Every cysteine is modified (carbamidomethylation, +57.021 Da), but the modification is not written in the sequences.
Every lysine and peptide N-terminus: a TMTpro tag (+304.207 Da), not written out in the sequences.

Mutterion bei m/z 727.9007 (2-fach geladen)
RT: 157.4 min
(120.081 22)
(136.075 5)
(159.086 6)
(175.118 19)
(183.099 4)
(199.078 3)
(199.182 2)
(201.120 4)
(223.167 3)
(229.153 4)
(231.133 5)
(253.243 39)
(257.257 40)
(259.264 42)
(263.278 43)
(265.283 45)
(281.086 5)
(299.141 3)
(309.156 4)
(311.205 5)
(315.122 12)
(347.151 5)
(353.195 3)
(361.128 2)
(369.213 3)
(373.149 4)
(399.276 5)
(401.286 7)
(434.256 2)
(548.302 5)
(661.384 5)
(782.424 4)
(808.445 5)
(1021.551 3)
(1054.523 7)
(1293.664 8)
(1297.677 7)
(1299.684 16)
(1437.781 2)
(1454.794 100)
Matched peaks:
m/z 120.081: imm. F
m/z 175.118: y1
m/z 401.286: y3
m/z 434.256: b1
m/z 548.302: b2
m/z 661.384: b3
m/z 808.445: b4
m/z 1021.551: y8
m/z 1054.523: b6
m/z 1454.794: p
Top candidate: ENLFMDLLR
Confidence: fairly high
Formula: C59[13C]7H108N14[15N]2O18S
Calculated mass: 1453.7924 Da
Mass error: -3.8 ppm
Share of listed intensity explained: 34%
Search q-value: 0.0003
Residues the ladder does not order: M5-D6

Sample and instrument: The sample comes from Cricetulus griseus. Conditions of this sample: run type: fraction series; strain: CHO-K1 GS; material: cells; extract: tryptic peptides, high pH reversed-phase fraction; fraction: fraction 3. The protease here was trypsin. Instrument | timsTOF Pro.